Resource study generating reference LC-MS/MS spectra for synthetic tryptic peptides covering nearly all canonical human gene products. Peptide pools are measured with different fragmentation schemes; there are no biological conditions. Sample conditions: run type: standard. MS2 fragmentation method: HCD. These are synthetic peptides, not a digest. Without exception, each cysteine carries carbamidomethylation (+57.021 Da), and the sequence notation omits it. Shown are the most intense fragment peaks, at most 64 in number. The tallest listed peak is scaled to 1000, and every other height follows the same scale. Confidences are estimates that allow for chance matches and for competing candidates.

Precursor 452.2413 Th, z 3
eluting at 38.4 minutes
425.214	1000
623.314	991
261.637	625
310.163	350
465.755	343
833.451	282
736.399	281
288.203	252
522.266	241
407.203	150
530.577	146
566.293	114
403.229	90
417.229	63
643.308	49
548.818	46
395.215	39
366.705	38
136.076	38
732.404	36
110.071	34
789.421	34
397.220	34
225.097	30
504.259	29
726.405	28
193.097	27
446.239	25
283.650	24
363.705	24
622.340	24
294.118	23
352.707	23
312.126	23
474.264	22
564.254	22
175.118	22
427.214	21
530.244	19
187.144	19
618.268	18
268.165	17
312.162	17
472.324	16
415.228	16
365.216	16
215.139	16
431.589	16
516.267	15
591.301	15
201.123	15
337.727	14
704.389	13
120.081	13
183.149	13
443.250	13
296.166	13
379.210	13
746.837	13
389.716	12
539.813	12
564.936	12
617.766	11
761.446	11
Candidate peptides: {"HSSIPPLGYDLR": 0.99}
Modified residues: none
Formula: C61H95N17O18
Calculated mass: 1353.7041 Da
Error: -1.5 ppm
Share of listed intensity explained: 88%
Backbone bonds with an ion: 10 of 11
Measured neutral mass: 1353.702 Da
Fragment annotation: 110.07 = imm H, 136.08 = imm Y, 175.12 = y1, 201.12 = SI internal, 225.10 = b2, 261.64 = b5++, 268.17 = PLG internal, 283.65 = y4++, 288.20 = y2, 294.12 = b3-H2O, 310.16 = b6++, 312.13 = b3, 312.16 = y5++, 365.22 = PPLG internal, 366.71 = b7++, 395.22 = b8++, 397.22 = a4, 403.23 = y3, 407.20 = b4-H2O, 417.23 = y7++, 425.21 = b4, 446.24 = parent-H2O+++, 465.76 = y8++, 504.26 = b5-H2O, 522.27 = b5, 566.29 = y4, 623.31 = y5, 643.31 = PPLGYD internal, 732.40 = b7, 736.40 = y6, 789.42 = b8, 833.45 = y7